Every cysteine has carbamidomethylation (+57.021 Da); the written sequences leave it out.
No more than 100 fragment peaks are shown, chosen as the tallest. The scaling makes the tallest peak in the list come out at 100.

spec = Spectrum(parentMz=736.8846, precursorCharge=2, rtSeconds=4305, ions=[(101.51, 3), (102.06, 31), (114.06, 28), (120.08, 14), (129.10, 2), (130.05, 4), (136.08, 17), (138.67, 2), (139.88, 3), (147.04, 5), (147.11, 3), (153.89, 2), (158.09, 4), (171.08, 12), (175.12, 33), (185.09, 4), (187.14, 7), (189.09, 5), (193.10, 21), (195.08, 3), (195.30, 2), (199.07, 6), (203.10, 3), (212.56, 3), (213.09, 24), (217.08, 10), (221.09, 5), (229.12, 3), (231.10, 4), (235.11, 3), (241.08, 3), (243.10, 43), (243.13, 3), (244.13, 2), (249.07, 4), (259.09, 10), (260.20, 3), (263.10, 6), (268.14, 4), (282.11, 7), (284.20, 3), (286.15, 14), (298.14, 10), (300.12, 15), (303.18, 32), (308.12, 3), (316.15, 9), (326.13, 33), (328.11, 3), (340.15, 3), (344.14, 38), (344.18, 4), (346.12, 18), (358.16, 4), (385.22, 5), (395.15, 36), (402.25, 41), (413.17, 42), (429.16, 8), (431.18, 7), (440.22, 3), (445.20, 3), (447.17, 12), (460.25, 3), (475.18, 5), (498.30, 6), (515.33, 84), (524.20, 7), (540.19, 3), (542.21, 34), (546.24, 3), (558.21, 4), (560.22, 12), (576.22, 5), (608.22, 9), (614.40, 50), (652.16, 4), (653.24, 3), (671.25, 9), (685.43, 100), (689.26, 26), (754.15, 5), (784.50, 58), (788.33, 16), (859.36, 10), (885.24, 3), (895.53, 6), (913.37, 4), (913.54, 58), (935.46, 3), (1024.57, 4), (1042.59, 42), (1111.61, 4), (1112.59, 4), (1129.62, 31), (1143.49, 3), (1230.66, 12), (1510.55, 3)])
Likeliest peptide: [Acetyl]-AETSEEVAVLVQR
Assignment confidence: 99%
Monoisotopic mass: 1471.7518 Da
Precursor mass error: +1.9 ppm
Explained intensity: 78%
Bonds covered: 12 of 12
Protein: Protein prenyltransferase alpha subunit repeat-containing protein 1 (PTAR1, Q7Z6K3)
Protein positions: 2-14
Measured neutral mass: 1471.755 Da
Residues the ladder does not order: none
Identified fragments: 102.06 -> imm(E); 114.06 -> b1; 158.09 -> y1-NH3; 171.08 -> TS-H2O internal; 175.12 -> y1; 189.09 -> TS internal; 199.07 -> SE-H2O internal; 203.10 -> ET-CO internal; 213.09 -> ET-H2O internal; 217.08 -> SE internal; 229.12 -> EV internal; 231.10 -> ET internal; 241.08 -> EE-H2O internal; 243.10 -> b2; 259.09 -> EE internal; 284.20 -> AVL internal; 286.15 -> y2-NH3; 303.18 -> y2; 316.15 -> a3; 326.13 -> b3-H2O; 328.11 -> SEE-H2O internal; 340.15 -> EEV-H2O internal; 344.14 -> b3; 346.12 -> SEE internal; 358.16 -> EEV internal; 385.22 -> y3-NH3; 402.25 -> y3; 413.17 -> b4-H2O; 431.18 -> b4; 445.20 -> SEEV internal; 447.17 -> ETSE internal; 498.30 -> y4-NH3; 515.33 -> y4; 542.21 -> b5-H2O; 560.22 -> b5; 614.40 -> y5; 671.25 -> b6-H2O; 685.43 -> y6; 689.26 -> b6; 784.50 -> y7; 788.33 -> b7; 859.36 -> b8; 913.54 -> y8; 1024.57 -> y9-H2O; 1042.59 -> y9; 1111.61 -> y10-H2O; 1112.59 -> y10-NH3; 1129.62 -> y10

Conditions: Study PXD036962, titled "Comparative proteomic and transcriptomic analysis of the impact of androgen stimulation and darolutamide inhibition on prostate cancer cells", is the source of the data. The sample material stems from Homo sapiens. Protein cleavage by trypsin. The mass spectrometer used was Q Exactive Plus, with HCD as the fragmentation method.